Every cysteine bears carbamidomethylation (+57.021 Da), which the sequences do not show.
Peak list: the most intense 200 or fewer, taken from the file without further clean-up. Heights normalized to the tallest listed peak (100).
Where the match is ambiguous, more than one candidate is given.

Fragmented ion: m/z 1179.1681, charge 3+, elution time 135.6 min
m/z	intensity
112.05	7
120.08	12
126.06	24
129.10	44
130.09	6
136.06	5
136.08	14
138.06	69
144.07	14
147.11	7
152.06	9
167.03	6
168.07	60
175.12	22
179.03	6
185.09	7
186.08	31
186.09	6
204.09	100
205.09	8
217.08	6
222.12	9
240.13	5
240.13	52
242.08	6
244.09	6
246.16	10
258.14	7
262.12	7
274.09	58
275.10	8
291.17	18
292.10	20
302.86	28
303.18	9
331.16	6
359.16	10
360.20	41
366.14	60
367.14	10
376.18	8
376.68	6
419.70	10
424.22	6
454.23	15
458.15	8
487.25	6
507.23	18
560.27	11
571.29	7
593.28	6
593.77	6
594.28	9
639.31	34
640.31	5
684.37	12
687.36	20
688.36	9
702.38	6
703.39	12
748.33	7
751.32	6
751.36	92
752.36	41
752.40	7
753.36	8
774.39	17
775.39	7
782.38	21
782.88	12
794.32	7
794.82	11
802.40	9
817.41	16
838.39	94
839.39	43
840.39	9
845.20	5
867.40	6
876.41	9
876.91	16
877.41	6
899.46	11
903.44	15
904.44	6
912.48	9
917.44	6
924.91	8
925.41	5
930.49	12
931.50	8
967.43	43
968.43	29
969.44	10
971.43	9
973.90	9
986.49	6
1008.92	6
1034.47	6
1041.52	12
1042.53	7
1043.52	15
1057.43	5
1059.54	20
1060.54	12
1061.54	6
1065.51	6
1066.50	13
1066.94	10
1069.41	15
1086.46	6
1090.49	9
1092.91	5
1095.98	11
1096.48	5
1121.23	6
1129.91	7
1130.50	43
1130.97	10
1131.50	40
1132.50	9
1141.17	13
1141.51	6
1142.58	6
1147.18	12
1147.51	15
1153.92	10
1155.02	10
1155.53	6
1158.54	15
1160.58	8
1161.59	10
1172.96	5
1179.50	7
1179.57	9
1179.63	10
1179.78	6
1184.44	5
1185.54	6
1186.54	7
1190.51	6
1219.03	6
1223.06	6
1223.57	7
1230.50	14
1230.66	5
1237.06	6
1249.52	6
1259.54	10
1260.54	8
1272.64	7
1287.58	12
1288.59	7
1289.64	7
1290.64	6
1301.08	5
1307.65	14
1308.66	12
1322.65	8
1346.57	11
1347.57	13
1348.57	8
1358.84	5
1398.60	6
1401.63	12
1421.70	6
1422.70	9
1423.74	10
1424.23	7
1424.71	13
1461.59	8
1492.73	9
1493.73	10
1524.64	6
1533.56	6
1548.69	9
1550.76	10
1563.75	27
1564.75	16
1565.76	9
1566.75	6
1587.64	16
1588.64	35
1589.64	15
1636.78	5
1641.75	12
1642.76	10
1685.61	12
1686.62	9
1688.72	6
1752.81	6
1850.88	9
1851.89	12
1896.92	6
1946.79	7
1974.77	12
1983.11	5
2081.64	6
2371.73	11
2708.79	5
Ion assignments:
m/z 175.12: y1
m/z 246.16: y2
m/z 303.18: y3
m/z 360.20: y4
m/z 507.23: y5
m/z 751.36: y7
m/z 376.18: y7++
m/z 838.39: y8
m/z 419.70: y8++
m/z 967.43: y9
m/z 1130.50: y10
m/z 1259.54: y11
m/z 1346.57: y12
m/z 1461.59: y13
m/z 1685.61: y15
m/z 258.14: b2
m/z 702.38: b6
m/z 817.41: b7
m/z 930.49: b8
m/z 1059.54: b9
m/z 1160.58: b10
m/z 1307.65: b11
m/z 1421.70: b12
m/z 1492.73: b13
m/z 1636.78: b15
m/z 876.41: b16++
m/z 1850.88: b17
m/z 1588.64: b28++
m/z 687.36: y7-CH4SO
m/z 774.39: y8-CH4SO
m/z 903.44: y9-CH4SO
m/z 1066.50: y10-CH4SO
m/z 1587.64: y15-H3PO4
m/z 794.32: y15-H3PO4++
m/z 1008.92: y20-H3PO4++
m/z 240.13: b2-H2O
m/z 424.22: b4-H2O
m/z 571.29: b5-H2O
m/z 684.37: b6-H2O
m/z 912.48: b8-H2O
m/z 1041.52: b9-H2O
m/z 1142.58: b10-H2O
m/z 1289.64: b11-H2O
m/z 867.40: b16-H2O++
m/z 917.44: b17-NH3++
m/z 1086.46: b20-H2O++
m/z 186.09: internal GGA
m/z 359.16: internal GSDV
m/z 560.27: internal PSFID
m/z 120.08: immonium F
m/z 136.08: immonium Y
m/z 376.68: y7++ iso1
m/z 688.36: y7-CH4SO iso1
m/z 752.36: y7 iso1
m/z 753.36: y7 iso2
m/z 775.39: y8-CH4SO iso1
m/z 794.82: y15-H3PO4++ iso1
m/z 839.39: y8 iso1
m/z 840.39: y8 iso2
m/z 876.91: b16++ iso1
m/z 877.41: b16++ iso2
m/z 904.44: y9-CH4SO iso1
m/z 931.50: b8 iso1
m/z 968.43: y9 iso1
m/z 969.44: y9 iso2
m/z 1042.53: b9-H2O iso1
m/z 1060.54: b9 iso1
m/z 1061.54: b9 iso2
m/z 1131.50: y10 iso1
m/z 1132.50: y10 iso2
m/z 1161.59: b10 iso1
m/z 1260.54: y11 iso1
m/z 1290.64: b11-H2O iso1
m/z 1308.66: b11 iso1
m/z 1347.57: y12 iso1
m/z 1348.57: y12 iso2
m/z 1422.70: b12 iso1
m/z 1493.73: b13 iso1
m/z 1686.62: y15 iso1
m/z 1851.89: b17 iso1
Possible peptides:
- EKPSFIDLETFNAGSDVGS[+79.9663]DSEYESPFM[+15.9949]GGAR (98%)
Share of listed intensity explained: 46%
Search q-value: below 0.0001
Source protein: Zinc transporter ZIP3 (SLC39A3, Q9BRY0)
Species: Homo sapiens
Order taken from the database: E1-K2, P3-I6, G14-S15, G18-S19, P26-F27

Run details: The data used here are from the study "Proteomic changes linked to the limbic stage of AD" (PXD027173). The sample originates from Homo sapiens. Sample details: material: brain tissue, entorhinal cortex; clinical group: Alzheimer's disease (Braak stage III-IV); extract: Fe(III)-IMAC phosphopeptide enrichment. Digestion was done with trypsin. Spectra from Q Exactive HF, fragmentation method HCD.